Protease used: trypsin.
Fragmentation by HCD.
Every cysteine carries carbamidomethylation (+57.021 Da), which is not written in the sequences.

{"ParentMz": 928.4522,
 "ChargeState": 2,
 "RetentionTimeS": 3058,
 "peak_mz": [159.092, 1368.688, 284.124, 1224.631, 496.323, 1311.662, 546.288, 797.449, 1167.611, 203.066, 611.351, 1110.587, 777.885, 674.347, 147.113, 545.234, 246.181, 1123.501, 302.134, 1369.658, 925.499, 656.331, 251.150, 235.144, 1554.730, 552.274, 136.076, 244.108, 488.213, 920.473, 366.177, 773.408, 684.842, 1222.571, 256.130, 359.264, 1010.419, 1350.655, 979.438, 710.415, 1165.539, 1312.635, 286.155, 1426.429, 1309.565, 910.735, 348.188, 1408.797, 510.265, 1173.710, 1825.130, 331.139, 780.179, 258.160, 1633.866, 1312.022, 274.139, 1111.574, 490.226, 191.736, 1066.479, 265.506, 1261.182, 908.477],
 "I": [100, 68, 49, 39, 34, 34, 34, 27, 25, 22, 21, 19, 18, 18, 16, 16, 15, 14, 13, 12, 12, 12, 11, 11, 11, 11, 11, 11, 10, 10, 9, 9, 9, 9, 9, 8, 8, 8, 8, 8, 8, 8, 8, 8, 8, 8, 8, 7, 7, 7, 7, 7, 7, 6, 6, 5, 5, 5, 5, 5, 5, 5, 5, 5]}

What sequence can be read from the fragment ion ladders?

The precursor has m/z 928.4522 and charge 2+, which gives a neutral mass of 1854.890 Da.

Take water plus a proton (19.018) as the start and read the y series from the C-terminus:
y1 147.113: +128.095 = K
y2 246.181: +99.068 = V
y3 359.264: +113.083 = L/I
y4 496.323: +137.059 = H
y5 611.351: +115.028 = possibly D
y6 710.415: +99.064 = V
y7 797.449: +87.034 = S
y? 1110.587: +313.138 = residues left unassigned
y? 1167.611: +57.024 = G
y? 1224.631: +57.020 = G
y? 1311.662: +87.031 = S
y? 1368.688: +57.026 = G
End of the y ladder to MH+: 487.21 = residues left unassigned

Reading the b ions from the N-terminus, with a proton (1.007) as the start:
b2 203.066: +202.059 = a gap consistent with A + M, or D + S
b3 302.134: +99.068 = V
b4 488.213: +186.079 = W
b5 545.234: +57.021 = G

The steps fix <gap 202.059>VWGSGG<gap 313.138>SV<gap 115.028>HLVK, where a mass stands for residues that they leave open. I and L are not distinguished.

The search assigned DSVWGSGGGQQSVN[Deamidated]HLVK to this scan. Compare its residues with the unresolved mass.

Gap 202.059 -> DS (202.059)
Gap 313.138 -> GQQ (313.139)
Gap 115.028 -> N[Deamidated] (115.027)
Its calculated mass is 1854.886 Da, and the precursor gives 1854.890.

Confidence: almost certain, 99%
Annotated peaks: 147.113 y1 | 159.092 immonium W | 203.066 b2 | 244.108 int. WG | 246.181 y2 | 251.150 int. HL | 258.160 int. VW-CO | 274.139 a3 | 284.124 b3-H2O | 286.155 int. VW | 302.134 b3 | 331.139 int. WGS | 359.264 y3 | 366.177 int. N[Deamidated]HL | 488.213 b4 | 496.323 y4 | 545.234 b5 | 611.351 y5 | 656.331 y13²⁺ | 684.842 y14²⁺ | 710.415 y6 | 777.885 y15²⁺ | 797.449 y7 | 908.477 y8-NH3 | 1110.587 y10 | 1167.611 y11 | 1224.631 y12 | 1311.662 y13 | 1368.688 y14